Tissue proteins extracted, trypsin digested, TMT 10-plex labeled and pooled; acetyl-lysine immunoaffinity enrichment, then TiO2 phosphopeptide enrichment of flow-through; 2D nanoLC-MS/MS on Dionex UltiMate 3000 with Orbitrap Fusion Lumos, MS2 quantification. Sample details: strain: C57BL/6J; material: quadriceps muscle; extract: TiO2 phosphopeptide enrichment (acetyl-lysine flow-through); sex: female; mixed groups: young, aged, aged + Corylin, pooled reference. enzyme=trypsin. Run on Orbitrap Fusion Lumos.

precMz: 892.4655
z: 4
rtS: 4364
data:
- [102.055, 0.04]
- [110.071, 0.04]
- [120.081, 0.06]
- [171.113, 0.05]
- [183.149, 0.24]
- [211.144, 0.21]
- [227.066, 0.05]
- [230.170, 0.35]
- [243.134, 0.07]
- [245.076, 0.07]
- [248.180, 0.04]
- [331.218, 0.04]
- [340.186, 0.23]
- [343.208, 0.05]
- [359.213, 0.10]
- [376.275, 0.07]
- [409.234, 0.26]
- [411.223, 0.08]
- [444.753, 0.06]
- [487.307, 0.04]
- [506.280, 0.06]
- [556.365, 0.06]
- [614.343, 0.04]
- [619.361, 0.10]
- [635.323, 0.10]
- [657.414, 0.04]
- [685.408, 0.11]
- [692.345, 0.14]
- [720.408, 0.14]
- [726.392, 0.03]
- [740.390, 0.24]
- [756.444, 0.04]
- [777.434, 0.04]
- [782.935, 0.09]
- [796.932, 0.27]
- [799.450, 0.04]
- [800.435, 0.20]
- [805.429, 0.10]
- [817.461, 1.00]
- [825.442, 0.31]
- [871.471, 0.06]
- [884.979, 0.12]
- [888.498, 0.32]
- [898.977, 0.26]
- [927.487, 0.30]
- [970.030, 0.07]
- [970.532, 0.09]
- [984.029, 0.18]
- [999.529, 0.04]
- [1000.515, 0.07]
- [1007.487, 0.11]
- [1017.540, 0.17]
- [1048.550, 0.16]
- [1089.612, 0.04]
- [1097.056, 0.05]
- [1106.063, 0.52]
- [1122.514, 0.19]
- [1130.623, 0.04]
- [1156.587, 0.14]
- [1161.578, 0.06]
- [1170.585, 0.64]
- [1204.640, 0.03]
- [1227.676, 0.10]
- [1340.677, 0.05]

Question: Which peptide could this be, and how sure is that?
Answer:
1) [+229.1629]-Q[+0.9840]FEGLSDDK[+229.1629]LGFGLEDEPLEAPTK[+229.1629]EN, very high, 99%

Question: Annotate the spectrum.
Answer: 102.055 -> imm. E | 120.081 -> imm. F | 171.113 -> internal GL | 183.149 -> internal PL-CO | 211.144 -> internal PL | 230.170 -> cleaved tag | 243.134 -> internal LE | 245.076 -> y2-NH3 | 331.218 -> a1 | 340.186 -> internal EPL | 359.213 -> b1 | 409.234 -> y5++ | 411.223 -> internal PLEA | 444.753 -> y6++ | 487.307 -> internal K[+229.1629]E | 506.280 -> b2 | 556.365 -> internal PTK[+229.1629] | 614.343 -> y9++ | 619.361 -> y3 | 635.323 -> b3 | 685.408 -> internal PTK[+229.1629]E | 692.345 -> b4 | 720.408 -> y4 | 740.390 -> b9++ | 777.434 -> a5 | 796.932 -> b10++ | 799.450 -> y5-H2O | 800.435 -> y5-NH3 | 805.429 -> b5 | 817.461 -> y5 | 825.442 -> b11++ | 871.471 -> y6-NH3 | 888.498 -> y6 | 898.977 -> b12++ | 927.487 -> b13++ | 984.029 -> b14++ | 999.529 -> y7-H2O | 1000.515 -> y7-NH3 | 1007.487 -> b7 | 1017.540 -> y7 | 1048.550 -> b15++ | 1097.056 -> b16-H2O++ | 1106.063 -> b16++ | 1122.514 -> b8 | 1130.623 -> y8 | 1161.578 -> b17-H2O++ | 1170.585 -> b17++ | 1227.676 -> y9